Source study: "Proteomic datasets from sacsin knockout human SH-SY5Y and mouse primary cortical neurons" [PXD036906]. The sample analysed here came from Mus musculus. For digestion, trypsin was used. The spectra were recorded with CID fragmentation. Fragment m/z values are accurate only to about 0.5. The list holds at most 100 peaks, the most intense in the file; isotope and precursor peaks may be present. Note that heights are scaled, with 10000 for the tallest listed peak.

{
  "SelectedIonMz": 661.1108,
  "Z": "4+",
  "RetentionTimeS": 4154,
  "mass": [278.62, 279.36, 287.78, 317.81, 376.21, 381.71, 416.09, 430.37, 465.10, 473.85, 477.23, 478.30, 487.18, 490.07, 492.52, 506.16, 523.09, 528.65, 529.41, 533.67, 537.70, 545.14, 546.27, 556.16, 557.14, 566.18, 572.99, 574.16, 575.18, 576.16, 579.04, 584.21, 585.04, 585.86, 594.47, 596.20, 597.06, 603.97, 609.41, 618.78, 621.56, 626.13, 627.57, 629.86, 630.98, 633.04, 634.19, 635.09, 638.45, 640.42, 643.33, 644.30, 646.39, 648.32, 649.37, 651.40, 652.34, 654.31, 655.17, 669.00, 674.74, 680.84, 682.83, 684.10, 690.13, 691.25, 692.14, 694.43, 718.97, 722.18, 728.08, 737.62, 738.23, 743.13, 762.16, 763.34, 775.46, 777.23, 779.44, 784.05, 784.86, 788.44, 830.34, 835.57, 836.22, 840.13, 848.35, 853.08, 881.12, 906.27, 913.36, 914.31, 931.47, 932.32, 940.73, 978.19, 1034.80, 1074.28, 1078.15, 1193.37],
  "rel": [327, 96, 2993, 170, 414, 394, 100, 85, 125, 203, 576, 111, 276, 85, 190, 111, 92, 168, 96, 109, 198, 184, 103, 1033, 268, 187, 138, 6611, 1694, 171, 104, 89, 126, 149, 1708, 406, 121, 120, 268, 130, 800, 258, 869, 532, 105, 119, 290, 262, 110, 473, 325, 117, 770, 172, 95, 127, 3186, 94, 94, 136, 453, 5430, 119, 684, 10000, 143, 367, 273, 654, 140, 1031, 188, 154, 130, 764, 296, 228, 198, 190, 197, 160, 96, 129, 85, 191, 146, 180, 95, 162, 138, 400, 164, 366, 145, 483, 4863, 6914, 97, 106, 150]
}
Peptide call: (+229.16)-EFQQPSQIAESTIHEIPTK(+229.16) - almost certain
PTMs: a TMT 6/10/11-plex tag on the N-terminus and a TMT 6/10/11-plex tag on K19 | Formula: C112[13C]8H191N27[15N]2O37 | Precursor mass error: -0.9 ppm | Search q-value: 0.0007 | Source protein: Centrosomal protein of 170 kDa (Cep170, Q6A065) | Protein's organism: Mus musculus | Measured neutral mass: 2640.414 Da | Residues whose order the peaks leave open: E1-Q3, P5-I8, S11-H14
Matched peaks:
y1 376.21
y2 477.23
y3 574.16
y3^2+ 287.78
y10^2+ 692.14
y11^2+ 728.08
y15^2+ 940.73
b3 634.19
b4 762.16
b8^2+ 594.47
b9^2+ 629.86
b10^2+ 694.43
b14^2+ 913.36
b15^2+ 978.19
b16^2+ 1034.80
y3-H2O 556.16
y11-H2O^2+ 718.97
y12-H2O^2+ 775.46
y15-H2O^2+ 931.47
y15^3+ or y9^2+ 627.57
y2 M+1 478.30
y3 M+1 575.18
b4 M+1 763.34